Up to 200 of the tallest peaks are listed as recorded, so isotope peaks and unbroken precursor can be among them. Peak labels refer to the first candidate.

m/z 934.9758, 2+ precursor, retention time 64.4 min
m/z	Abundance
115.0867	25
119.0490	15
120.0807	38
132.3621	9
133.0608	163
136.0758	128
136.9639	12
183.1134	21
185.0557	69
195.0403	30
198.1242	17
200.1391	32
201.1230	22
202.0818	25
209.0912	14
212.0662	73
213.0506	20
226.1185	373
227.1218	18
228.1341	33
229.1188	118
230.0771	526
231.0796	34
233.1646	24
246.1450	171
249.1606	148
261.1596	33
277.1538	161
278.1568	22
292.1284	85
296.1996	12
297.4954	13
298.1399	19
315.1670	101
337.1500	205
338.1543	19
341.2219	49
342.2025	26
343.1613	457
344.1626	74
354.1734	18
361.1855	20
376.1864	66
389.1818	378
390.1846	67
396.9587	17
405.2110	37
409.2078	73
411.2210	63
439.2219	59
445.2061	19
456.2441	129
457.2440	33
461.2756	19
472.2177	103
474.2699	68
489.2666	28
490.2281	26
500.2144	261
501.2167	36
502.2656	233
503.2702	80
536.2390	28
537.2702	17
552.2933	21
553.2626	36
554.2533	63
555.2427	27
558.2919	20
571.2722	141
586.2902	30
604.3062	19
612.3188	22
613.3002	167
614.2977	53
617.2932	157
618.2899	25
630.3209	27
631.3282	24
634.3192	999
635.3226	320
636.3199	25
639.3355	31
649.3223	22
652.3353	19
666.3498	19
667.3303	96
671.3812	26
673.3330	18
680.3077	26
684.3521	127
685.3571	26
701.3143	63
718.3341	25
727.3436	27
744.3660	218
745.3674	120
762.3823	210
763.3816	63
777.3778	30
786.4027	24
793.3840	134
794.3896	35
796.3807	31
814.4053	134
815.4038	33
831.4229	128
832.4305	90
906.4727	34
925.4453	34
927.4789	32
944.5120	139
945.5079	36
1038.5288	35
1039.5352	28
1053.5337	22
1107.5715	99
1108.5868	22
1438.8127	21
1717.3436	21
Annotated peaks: 120.0807: imm(F), 133.0608: y1, 136.0758: imm(Y), 198.1242: internal QP-28, 202.0818: a2, 212.0662: b2-18, 213.0506: b2-17, 226.1185: internal QP, 227.1218: internal QP isotope, 228.1341: y2-18, 229.1188: y2-17, 230.0771: b2, 231.0796: b2 isotope, 233.1646: internal LF-28, 246.1450: y2, 249.1606: internal LY-28, 261.1596: internal LF, 277.1538: internal LY, 278.1568: internal LY isotope, 292.1284: internal YQ, 315.1670: a3, 342.2025: internal IID, 343.1613: b3, 344.1626: b3 isotope, 376.1864: internal DLF, 389.1818: internal YQP, 390.1846: internal YQP isotope, 405.2110: internal LYQ, 409.2078: y3, 439.2219: b4-17, 456.2441: b4, 457.2440: b4 isotope, 502.2656: internal LYQP, 503.2702: internal LYQP isotope, 537.2702: y4, 553.2626: b5-18, 571.2722: b5, 617.2932: y5-17, 634.3192: y5, 635.3226: y5 isotope, 636.3199: y5 2nd isotope, 666.3498: b6-18, 667.3303: b6-17, 684.3521: b6, 685.3571: b6 isotope, 762.3823: y6, 763.3816: y6 isotope, 814.4053: b7-17, 815.4038: b7-17 isotope, 831.4229: b7, 832.4305: b7 isotope, 925.4453: y7, 927.4789: b8-17, 944.5120: b8, 945.5079: b8 isotope, 1038.5288: y8, 1039.5352: y8 isotope, 1107.5715: b9
Sequence: DNIIDLFLYQPQYLN
Confidence: 99%
Formula: C88H129N19O26
Calculated monoisotopic mass: 1867.9356 Da
Mass error: +0.8 ppm
Cleavages seen: 13 of 14
Source protein: Eukaryotic translation initiation factor 3 subunit E (EIF3E, P60228)
Taxon: Homo sapiens
Observed mass: 1867.937 Da
Order not fixed by the main ion series: D1-N2

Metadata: Taxon: Homo sapiens. Fragment ions were generated by HCD.